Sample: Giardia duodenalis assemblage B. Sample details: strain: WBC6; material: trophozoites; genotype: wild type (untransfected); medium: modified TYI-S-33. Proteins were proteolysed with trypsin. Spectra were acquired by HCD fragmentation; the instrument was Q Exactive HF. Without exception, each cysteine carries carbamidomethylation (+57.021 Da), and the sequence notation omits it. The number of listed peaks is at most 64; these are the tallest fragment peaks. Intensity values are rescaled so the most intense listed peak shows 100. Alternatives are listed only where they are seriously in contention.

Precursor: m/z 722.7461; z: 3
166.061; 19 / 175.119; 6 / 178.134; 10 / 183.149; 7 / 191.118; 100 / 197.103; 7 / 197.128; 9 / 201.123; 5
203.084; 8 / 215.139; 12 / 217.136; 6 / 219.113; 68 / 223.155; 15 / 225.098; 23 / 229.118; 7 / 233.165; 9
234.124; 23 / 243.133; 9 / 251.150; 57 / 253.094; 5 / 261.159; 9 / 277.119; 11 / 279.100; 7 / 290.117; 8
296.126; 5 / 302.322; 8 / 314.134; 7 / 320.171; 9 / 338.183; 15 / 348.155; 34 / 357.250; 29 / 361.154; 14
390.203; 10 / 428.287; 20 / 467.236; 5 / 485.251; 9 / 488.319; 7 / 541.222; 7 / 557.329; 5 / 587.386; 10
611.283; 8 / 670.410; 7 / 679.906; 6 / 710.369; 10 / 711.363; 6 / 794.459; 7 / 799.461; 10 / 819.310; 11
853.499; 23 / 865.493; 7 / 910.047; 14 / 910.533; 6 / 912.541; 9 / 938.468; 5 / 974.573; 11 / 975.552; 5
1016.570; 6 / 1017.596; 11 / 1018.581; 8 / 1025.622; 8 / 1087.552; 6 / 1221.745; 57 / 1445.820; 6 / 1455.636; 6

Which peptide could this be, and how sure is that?
AFEIFISHPVLLELEAPIK
Est. probability: 0.99

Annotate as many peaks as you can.
a2 at 191.118, b2 at 219.113, y11 at 1221.745, b3 at 348.155, y3 at 357.250, int. SH at 225.098, y15(2+) at 853.499, y4 at 428.287, int. ISH at 338.183, y16(2+) at 910.047, int. EI-CO at 215.139, int. FE at 277.119, y7 at 799.461, int. FEI at 390.203, int. ISH-H2O at 320.171, int. IF-CO at 233.165, int. PV at 197.128, int. FISH at 485.251, y8 at 912.541, int. IF at 261.159, int. EI at 243.133, y9 at 1025.622, int. SH-CO at 197.103, y6 at 670.410, y12(2+) at 679.906, y5 at 557.329, int. IS at 201.123

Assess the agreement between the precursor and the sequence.
Compared with the calculated m/z (722.7452), the error amounts to +1.3 ppm.

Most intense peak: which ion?
That's a2 at m/z 191.118, in other words the first 2 residues (AF), charge 1+, minus CO.

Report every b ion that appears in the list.
b2 and b3.